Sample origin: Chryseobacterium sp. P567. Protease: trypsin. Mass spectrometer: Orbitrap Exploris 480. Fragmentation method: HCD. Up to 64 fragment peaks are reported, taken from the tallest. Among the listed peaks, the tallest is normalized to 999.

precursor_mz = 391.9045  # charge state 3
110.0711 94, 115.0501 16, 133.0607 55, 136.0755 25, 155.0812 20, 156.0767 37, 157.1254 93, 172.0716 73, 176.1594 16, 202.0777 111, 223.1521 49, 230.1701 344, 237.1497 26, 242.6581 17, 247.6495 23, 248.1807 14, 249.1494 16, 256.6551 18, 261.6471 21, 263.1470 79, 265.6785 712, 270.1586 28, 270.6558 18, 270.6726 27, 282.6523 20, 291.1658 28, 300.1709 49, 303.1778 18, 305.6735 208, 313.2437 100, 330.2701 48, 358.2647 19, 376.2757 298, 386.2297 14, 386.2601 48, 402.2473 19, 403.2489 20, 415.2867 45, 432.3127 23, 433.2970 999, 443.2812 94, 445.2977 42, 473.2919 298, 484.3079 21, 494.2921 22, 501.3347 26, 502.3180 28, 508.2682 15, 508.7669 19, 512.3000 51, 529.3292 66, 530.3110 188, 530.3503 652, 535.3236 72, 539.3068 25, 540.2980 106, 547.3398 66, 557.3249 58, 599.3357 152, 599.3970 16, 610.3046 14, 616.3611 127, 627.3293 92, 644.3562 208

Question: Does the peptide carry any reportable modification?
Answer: Yes, the peptide is modified: a TMT 6/10/11-plex tag on K2 and a TMT 6/10/11-plex tag on K7.

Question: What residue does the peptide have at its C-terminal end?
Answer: Lysine, symbol K.

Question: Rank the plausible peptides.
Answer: DK(tmt)GNPGK(tmt)
Reliability: 95%

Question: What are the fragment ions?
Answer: {"433.2970": "y2", "265.6785": "y3²⁺", "530.3503": "y3", "230.1701": "intact tag", "473.2919": "b2", "376.2757": "y1", "644.3562": "b4", "530.3110": "b3", "616.3611": "a4", "627.3293": "b4-NH3", "172.0716": "int(GN)", "529.3292": "int(K(tmt)GN)", "512.3000": "b3-H2O", "415.2867": "y2-H2O", "445.2977": "a2", "502.3180": "a3", "237.1497": "b2²⁺", "155.0812": "int(PG)", "358.2647": "y1-H2O", "256.6551": "b3-H2O²⁺", "386.2297": "precursor-NH3³⁺"}

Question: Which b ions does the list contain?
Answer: b2, b3 and b4.

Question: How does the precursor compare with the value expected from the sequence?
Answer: Calculated m/z: 391.9046; error: -0.2 ppm.